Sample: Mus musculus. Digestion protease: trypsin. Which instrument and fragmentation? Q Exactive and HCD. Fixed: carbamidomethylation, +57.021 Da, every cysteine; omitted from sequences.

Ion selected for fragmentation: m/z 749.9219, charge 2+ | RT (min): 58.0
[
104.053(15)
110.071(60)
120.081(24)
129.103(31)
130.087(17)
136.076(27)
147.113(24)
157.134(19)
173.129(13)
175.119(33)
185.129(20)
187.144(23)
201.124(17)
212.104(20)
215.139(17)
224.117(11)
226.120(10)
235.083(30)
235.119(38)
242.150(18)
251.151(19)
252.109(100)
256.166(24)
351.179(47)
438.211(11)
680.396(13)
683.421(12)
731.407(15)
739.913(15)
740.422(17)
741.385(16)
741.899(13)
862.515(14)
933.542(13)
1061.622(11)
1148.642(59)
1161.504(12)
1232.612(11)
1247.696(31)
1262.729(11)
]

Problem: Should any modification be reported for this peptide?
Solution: Nope.

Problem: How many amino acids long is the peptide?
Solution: It contains 13 residues.

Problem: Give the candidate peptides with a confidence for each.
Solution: NHVSQAIYLLANR
Certainty: high, 90%

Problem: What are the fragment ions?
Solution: y1+ +R (175.119) | y7+ (862.515) | y9+ +QA (1061.622) | y10+ +S (1148.642) | b2+ +NH (252.109) | b3+ +V (351.179) | b4+ +S (438.211) | b2-NH3+ (235.083) | a2+ (224.117) | internal AI-CO (157.134) | internal AI (185.129) | imm H (110.071) | imm Y (136.076)

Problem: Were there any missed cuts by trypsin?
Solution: Missed cleavages: none.

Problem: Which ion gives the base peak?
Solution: That peak, m/z 252.109, is b2+: the first 2 residues (NH), charge 1+.